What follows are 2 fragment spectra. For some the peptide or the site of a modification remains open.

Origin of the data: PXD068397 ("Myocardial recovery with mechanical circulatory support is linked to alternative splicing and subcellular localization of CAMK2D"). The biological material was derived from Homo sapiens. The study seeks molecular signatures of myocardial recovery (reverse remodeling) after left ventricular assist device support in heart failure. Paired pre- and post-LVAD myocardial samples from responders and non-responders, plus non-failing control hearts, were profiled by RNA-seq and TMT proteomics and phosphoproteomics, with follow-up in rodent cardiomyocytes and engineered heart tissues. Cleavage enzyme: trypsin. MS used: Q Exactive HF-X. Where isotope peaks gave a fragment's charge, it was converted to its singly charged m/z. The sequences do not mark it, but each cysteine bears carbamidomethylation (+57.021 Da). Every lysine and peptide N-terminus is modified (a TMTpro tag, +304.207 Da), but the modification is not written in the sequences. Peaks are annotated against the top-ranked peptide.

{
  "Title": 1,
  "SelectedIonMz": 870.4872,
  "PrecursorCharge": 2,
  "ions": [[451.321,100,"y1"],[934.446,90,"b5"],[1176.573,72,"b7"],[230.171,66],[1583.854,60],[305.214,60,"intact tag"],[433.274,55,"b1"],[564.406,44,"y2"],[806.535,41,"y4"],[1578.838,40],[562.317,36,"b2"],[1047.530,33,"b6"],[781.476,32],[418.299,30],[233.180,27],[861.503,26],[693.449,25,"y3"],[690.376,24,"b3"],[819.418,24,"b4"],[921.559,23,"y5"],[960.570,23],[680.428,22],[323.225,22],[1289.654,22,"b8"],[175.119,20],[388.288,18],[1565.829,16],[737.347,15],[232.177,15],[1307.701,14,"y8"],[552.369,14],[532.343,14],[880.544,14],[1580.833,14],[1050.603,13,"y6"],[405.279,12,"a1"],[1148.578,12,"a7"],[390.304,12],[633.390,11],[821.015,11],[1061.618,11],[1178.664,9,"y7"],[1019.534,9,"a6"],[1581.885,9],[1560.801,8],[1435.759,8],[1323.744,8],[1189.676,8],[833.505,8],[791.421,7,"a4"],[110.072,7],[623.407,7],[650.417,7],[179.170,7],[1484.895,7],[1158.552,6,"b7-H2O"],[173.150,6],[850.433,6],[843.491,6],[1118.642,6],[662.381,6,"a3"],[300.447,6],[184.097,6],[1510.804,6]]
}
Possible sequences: {"QEQEDLELK": "very strong, 99%"}
Explained intensity: 53%; Bonds covered: 8 of 8

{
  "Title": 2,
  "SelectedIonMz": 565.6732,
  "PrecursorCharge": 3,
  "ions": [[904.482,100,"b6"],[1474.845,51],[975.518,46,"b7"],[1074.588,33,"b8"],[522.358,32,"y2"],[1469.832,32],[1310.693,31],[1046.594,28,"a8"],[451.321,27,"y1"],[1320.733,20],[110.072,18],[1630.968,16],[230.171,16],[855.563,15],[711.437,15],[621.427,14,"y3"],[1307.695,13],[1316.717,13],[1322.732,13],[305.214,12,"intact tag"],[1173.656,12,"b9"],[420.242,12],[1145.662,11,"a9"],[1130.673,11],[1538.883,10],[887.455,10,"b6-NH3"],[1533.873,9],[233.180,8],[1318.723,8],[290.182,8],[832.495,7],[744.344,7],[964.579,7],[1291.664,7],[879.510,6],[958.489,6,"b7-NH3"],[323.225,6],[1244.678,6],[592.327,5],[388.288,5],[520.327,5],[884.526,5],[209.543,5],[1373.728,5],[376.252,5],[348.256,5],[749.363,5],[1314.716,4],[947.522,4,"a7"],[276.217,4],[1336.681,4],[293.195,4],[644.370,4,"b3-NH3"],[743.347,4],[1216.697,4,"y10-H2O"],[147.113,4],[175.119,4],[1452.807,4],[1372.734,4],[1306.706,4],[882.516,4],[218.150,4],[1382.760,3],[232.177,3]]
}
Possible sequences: {"RAEAGDAVVAK": "moderate, 80%"}